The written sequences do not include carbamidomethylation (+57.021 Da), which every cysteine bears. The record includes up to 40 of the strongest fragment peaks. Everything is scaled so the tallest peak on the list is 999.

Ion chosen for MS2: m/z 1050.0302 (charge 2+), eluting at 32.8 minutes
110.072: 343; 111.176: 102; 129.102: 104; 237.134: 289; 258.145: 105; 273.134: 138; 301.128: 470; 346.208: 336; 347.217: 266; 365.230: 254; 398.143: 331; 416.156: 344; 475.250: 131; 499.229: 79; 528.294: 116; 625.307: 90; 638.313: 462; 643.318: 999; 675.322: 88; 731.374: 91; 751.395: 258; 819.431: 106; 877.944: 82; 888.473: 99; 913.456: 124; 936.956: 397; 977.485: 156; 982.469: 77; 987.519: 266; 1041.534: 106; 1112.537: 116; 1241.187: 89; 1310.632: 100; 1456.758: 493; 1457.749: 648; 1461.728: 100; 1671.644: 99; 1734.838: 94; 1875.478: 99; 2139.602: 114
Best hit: KVHYDPEKDVHIYEAQK
Probability correct: 0.99
Alternative assignments: none found
Molecular formula: C95H143N25O29
Calculated mass: 2098.0484 Da
Mass error: -1.2 ppm
Share of listed intensity explained: 78%
Precursor neutral mass: 2098.046 Da
Order taken from the database: K1-H3, P6-D9, A15-K17
Annotation: 110.072 [H immonium], 129.102 [y1-H2O], 237.134 [int(VH)], 258.145 [y2-NH3], 273.134 [int(HY-CO)], 301.128 [int(HY)], 346.208 [y3], 347.217 [b3-H2O], 365.230 [b3], 416.156 [int(HYD)], 475.250 [y4], 528.294 [b4], 625.307 [b5-H2O], 638.313 [y5], 643.318 [b5], 731.374 [b12(2+)], 751.395 [y6], 888.473 [y7], 977.485 [y16-NH3(2+)], 987.519 [y8], 1041.534 [precursor-NH3(2+)], 1112.537 [b9], 1456.758 [y12], 1457.749 [y12 iso1], 1461.728 [b12], 1734.838 [y14]

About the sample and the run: The analysed material came from Homo sapiens. The enzyme used for digestion was trypsin. Fragmented by HCD.